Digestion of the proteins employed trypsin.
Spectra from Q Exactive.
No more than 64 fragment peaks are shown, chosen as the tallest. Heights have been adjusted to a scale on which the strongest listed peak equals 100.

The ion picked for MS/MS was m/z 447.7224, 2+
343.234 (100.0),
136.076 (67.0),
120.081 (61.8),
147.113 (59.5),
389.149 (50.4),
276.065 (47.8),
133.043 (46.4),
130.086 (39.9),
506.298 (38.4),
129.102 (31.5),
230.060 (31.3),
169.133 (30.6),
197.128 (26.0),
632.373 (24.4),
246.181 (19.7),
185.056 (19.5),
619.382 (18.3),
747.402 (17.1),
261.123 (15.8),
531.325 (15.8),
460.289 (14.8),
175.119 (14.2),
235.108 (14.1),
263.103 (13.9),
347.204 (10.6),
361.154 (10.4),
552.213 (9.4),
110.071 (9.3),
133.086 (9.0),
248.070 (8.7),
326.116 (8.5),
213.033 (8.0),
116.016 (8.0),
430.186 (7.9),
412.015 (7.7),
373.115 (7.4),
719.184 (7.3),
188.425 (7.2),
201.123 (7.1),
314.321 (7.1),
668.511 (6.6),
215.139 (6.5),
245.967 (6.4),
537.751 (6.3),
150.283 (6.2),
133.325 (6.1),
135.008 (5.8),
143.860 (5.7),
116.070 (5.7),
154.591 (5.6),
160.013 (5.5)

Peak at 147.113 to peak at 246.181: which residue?
The interval measures 99.068 and matches valine (V), residue mass 99.068.

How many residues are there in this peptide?
It has 7 residues.

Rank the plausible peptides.
C(cam)DLYPVK
Confidence: almost certain, 99%

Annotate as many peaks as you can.
y(1) +K	147.11
y(2) +V	246.18
y(3) +P	343.23
y(4) +Y	506.30
y(5) +L	619.38
b(2) +C(cam)D	276.07
b(3) +L	389.15
b(4) +Y	552.21
y(1)-H2O	129.10
y(1)-NH3	130.09
a(1)	133.04
a(2)	248.07
a(3)	361.15
PV-CO internal	169.13
PV internal	197.13
YP internal	261.12
imm Y	136.08
Likely interfering peptide: FDTALATR (2+, m/z 447.74): y(1) 175.12, b(2) 263.10, y(3) 347.20, y(4) 460.29, y(5) 531.33, y(6) 632.37, y(7) 747.40